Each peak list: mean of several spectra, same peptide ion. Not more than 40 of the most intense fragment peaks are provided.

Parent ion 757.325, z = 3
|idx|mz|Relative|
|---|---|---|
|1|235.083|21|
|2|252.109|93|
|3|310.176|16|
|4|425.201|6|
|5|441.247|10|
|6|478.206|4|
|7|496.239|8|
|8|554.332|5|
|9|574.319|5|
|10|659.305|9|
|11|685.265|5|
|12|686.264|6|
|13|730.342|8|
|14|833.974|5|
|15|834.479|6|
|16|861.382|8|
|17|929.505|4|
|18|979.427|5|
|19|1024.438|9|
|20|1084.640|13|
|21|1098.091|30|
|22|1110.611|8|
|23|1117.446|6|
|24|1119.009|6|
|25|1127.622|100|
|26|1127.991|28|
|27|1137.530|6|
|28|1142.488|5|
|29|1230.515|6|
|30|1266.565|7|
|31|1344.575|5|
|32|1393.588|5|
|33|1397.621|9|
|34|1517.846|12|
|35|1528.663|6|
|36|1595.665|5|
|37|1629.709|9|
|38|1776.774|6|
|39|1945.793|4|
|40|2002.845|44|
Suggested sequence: HNPEFTM(+15.99)MELYMAYADYK
P(correct): 80%
Could also be: HNPEFTMM(+15.99)ELYMAYADYK (confidence 15%)
Protein match: Lysine--tRNA ligase (lysS, P0A8N3) | Residues: 271-288
Interpreted peaks for the first candidate: b2 252.11 | b2-NH3 235.08 | y2 310.18 | y11 1397.62 | y8 1024.44 | y5 659.31 | y6 730.34 | y7 861.38 | y4 496.24 | y10 1266.57 | y9 1137.53 | y3 425.20 | b4 478.21

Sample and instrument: Taxon: Escherichia coli. Fragmentation was carried out by HCD.